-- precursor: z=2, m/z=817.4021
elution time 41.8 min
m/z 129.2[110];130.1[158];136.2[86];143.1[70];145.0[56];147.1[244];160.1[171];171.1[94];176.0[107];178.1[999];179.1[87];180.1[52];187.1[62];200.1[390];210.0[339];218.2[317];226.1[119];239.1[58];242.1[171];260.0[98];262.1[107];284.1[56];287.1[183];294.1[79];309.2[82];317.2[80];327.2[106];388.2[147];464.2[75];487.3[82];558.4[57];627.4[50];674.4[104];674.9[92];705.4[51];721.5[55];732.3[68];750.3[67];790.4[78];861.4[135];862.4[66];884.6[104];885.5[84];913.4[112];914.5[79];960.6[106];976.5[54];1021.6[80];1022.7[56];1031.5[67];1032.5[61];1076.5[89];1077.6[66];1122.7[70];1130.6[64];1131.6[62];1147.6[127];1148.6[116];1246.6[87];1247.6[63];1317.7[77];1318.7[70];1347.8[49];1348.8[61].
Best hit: [+57.0215]-DNPQTHYYAVAVAK (60%); else D[+57.0215]NPQTHYYAVAVAK (10%); else something unlisted (30%)
Annotated peaks for the first candidate: y1-H2O (129.2), y1-NH3 (130.1), imm. Y (136.2), a1 (145.0), y1 (147.1), y2-H2O (200.1), y2 (218.2), b2 (287.1), y3 (317.2), y4 (388.2), y5 (487.3), y6 (558.4), y12++ (674.4), y7 (721.5), b6-H2O (732.3), b6 (750.3), y8 (884.6), b7 (913.4), b7 isotope (914.5), y9 (1021.6), y9 isotope (1022.7), b8 (1076.5), b8 isotope (1077.6), y10 (1122.7), b9-NH3 (1130.6), b9 (1147.6), b9 isotope (1148.6), b10 (1246.6), b10 isotope (1247.6), b11 (1317.7), b11 isotope (1318.7), y12 (1347.8)

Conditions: The protease here was trypsin. Fragmentation by HCD. Fragment masses are of low resolution, good to about 0.5 m/z.